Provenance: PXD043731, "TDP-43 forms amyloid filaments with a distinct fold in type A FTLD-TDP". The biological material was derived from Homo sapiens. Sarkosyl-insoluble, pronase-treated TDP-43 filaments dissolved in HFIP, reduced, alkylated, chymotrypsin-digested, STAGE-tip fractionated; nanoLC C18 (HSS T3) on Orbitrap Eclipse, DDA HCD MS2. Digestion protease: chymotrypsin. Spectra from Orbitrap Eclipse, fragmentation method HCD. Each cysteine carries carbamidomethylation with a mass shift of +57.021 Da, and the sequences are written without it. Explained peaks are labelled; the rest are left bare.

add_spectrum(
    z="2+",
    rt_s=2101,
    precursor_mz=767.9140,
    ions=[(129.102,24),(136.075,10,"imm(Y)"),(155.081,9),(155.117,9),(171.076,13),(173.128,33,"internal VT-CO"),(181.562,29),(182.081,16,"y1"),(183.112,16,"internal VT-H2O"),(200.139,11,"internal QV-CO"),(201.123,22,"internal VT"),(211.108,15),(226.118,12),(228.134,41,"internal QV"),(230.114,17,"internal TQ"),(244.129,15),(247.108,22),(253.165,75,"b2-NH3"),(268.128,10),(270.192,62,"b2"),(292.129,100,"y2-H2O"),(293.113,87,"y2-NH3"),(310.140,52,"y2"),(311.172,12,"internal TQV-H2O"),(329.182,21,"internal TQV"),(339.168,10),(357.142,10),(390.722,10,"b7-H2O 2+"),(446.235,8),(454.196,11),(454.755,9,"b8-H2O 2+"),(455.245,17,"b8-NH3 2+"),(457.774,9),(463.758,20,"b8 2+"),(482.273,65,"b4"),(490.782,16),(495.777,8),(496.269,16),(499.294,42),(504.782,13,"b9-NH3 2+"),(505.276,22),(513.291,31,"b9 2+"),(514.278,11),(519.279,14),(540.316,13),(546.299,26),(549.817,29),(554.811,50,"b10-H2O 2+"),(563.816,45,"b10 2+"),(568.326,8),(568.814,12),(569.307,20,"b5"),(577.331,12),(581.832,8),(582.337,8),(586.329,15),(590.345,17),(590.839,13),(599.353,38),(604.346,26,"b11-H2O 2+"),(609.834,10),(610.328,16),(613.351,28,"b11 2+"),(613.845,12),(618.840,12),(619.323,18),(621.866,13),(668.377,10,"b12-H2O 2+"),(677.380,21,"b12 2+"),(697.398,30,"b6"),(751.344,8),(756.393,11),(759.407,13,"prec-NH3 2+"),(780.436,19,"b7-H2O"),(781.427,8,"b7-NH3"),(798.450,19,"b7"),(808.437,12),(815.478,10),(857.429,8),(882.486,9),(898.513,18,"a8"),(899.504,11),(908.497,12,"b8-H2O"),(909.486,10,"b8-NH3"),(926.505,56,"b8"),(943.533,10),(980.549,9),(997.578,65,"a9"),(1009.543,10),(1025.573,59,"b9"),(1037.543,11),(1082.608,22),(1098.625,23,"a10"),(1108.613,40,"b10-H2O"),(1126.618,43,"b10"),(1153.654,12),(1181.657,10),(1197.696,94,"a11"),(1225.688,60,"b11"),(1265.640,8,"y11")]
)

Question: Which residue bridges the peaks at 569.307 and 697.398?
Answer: Between the peaks lies a gap of 128.091, matching lysine (K), for which the residue mass is 128.095.

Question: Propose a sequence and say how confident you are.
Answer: LRPDSKTQVTVQY
Confidence: 99%
Could also be: none found

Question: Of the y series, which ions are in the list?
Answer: y1, y2 and y11.

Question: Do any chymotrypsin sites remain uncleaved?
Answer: 1 missed: after L1.